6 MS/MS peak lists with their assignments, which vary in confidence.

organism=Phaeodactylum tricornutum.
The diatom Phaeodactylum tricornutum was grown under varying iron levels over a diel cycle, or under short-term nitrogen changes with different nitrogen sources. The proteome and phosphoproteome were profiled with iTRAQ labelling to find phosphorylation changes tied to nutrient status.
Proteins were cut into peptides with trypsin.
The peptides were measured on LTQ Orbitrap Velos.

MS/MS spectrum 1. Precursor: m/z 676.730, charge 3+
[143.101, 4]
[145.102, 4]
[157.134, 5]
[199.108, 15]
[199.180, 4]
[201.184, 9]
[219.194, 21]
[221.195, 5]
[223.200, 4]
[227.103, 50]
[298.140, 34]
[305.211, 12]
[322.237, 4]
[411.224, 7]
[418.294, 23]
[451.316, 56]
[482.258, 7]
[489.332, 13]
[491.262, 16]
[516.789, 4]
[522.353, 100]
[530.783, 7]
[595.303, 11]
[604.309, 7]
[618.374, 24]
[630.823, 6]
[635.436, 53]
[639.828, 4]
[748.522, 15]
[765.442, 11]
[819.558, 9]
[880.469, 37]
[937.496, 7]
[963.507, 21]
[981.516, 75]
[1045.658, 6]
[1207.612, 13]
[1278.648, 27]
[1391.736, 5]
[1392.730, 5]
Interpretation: [iTRAQ8plex]-IAEFDTPEALLAK[iTRAQ8plex] with an M+2 precursor (prob. 99%)
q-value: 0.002
Fragment assignments: 199.11 is int TP, 227.10 is int PE, 298.14 is int PEA, 305.21 is tag ion, 411.22 is int PEAL, 418.29 is b1, 451.32 is y1, 489.33 is b2, 522.35 is y2, 618.37 is b3, 635.44 is y3, 748.52 is y4, 765.44 is b4, 819.56 is y5, 880.47 is b5, 963.51 is b6-H2O, 981.52 is b6, 1045.66 is y7, 1207.61 is b8, 1278.65 is b9, 1391.74 is b10, 1392.73 is b10 iso1

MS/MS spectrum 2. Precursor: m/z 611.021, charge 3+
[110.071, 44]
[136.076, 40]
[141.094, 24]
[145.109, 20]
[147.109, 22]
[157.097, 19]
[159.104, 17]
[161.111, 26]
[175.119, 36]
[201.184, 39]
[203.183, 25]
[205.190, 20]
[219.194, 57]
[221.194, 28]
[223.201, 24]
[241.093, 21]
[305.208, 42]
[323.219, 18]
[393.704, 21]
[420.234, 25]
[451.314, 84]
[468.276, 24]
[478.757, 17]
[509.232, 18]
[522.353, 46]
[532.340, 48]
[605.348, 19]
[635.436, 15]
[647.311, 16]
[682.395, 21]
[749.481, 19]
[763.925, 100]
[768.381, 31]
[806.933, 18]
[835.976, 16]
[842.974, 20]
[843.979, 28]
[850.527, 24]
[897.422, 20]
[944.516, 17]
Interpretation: [iTRAQ8plex]-YNAN[Deamidated]ELLTK[iTRAQ8plex]R (prob. 30%)
Fragment assignments: 136.08 is imm. Y, 175.12 is y1, 468.28 is b1, 532.34 is y6++, 605.35 is p-NH3+++, 682.40 is y9++, 768.38 is b4, 897.42 is b5

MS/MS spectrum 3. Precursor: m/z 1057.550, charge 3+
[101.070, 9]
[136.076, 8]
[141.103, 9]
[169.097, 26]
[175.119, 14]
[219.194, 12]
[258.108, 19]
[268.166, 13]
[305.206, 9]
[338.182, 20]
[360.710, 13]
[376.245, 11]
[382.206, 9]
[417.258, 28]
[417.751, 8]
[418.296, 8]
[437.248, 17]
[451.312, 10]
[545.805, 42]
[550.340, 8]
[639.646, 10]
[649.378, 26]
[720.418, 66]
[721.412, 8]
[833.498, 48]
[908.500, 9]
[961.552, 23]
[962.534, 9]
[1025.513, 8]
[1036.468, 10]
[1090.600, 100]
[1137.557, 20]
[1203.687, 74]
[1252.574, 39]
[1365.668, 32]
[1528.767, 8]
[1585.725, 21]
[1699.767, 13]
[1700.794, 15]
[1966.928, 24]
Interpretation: [iTRAQ8plex]-ATTAALQEIPAVNGYIDNDTQEIVYR with an M+1 precursor (prob. 85%); else [iTRAQ8plex]-ATTAALQEIPAVN[Deamidated]GYIDNDTQEIVYR (prob. 15%)
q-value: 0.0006
Fragment assignments (top candidate): 101.07 is imm. Q, 136.08 is imm. Y, 141.10 is int PA-CO, 169.10 is int PA, 175.12 is y1, 258.11 is int QE, 268.17 is int PAV, 338.18 is y2, 376.25 is b1, 382.21 is int PAVN, 437.25 is y3, 550.34 is y4, 649.38 is b4, 720.42 is b5, 833.50 is b6, 908.50 is y7, 961.55 is b7, 1090.60 is b8, 1137.56 is y9, 1203.69 is b9, 1252.57 is y10, 1365.67 is y11, 1585.73 is y13, 1699.77 is y14, 1966.93 is y17

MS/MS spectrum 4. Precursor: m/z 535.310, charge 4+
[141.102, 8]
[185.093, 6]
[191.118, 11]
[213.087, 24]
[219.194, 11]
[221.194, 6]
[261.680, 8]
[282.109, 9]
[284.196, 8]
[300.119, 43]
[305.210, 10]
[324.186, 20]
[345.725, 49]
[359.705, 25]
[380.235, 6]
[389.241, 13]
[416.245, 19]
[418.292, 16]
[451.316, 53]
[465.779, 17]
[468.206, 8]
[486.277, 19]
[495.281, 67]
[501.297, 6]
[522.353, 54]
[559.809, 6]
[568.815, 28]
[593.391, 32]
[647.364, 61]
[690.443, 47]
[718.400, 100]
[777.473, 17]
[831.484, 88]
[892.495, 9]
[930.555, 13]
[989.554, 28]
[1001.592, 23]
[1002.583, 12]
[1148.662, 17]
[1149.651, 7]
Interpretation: [iTRAQ8plex]-LNDALVAFPDSPAAK[iTRAQ8plex] with an M+1 precursor (prob. 99%)
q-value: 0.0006
Fragment assignments: 185.09 is int SP, 213.09 is int PD, 261.68 is y2++, 282.11 is int PDS-H2O, 284.20 is int ALV, 300.12 is int PDS, 305.21 is tag ion, 345.73 is y4++, 380.24 is y5-H2O++, 389.24 is y5++, 418.29 is b1, 451.32 is y1, 468.21 is int PDSPA, 486.28 is y7-H2O++, 495.28 is y7++, 522.35 is y2, 559.81 is y8-H2O++, 568.82 is y8++, 593.39 is y3, 647.36 is b3, 690.44 is y4, 718.40 is b4, 777.47 is y5, 831.48 is b5, 892.50 is y6, 930.56 is b6, 989.55 is y7, 1001.59 is b7, 1148.66 is b8

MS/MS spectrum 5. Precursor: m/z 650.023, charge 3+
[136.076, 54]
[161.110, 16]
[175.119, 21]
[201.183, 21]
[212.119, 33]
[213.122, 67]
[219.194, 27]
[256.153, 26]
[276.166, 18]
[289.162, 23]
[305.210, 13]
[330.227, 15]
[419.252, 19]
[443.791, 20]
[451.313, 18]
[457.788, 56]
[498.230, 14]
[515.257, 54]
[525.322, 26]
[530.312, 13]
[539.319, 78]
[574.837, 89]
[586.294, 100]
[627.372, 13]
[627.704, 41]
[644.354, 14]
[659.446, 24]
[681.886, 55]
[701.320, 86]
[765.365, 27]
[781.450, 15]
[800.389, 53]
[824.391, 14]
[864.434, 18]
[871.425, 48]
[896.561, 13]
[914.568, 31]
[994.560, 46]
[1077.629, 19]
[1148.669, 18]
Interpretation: [iTRAQ8plex]-RVVPGTYAVDAPENR (prob. 75%)
Fragment assignments: 136.08 is imm. Y, 175.12 is y1, 289.16 is y2, 305.21 is tag ion, 330.23 is b3++, 457.79 is b6++, 498.23 is y4-NH3, 515.26 is y4, 530.31 is b7-H2O++, 539.32 is b7++, 574.84 is b8++, 586.29 is y5, 644.35 is p-NH3+++, 659.45 is b3, 681.89 is b10++, 701.32 is y6, 800.39 is y7, 871.43 is y8, 896.56 is b6-H2O, 914.57 is b6, 1077.63 is b7, 1148.67 is b8

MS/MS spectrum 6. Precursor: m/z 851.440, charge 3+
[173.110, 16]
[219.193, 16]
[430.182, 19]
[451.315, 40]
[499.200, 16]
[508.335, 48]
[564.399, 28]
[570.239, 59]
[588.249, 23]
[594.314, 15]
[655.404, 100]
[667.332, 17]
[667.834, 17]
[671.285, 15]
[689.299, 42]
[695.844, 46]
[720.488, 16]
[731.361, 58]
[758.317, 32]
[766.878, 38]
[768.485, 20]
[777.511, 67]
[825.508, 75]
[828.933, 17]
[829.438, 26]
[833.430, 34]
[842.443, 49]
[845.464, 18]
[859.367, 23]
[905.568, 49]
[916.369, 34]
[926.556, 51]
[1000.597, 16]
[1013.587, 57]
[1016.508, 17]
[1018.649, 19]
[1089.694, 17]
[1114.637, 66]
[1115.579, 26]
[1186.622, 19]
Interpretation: [iTRAQ8plex]-AFYAQVMGDGTSN[Deamidated]IHFGK[iTRAQ8plex] (prob. 35%); else [iTRAQ8plex]-AFYAQVMGDGTSNIHFGK[iTRAQ8plex] with an M+1 precursor (prob. 30%)
Fragment assignments (top candidate): 451.32 is y1, 508.34 is y2, 655.40 is y3, 1115.58 is b7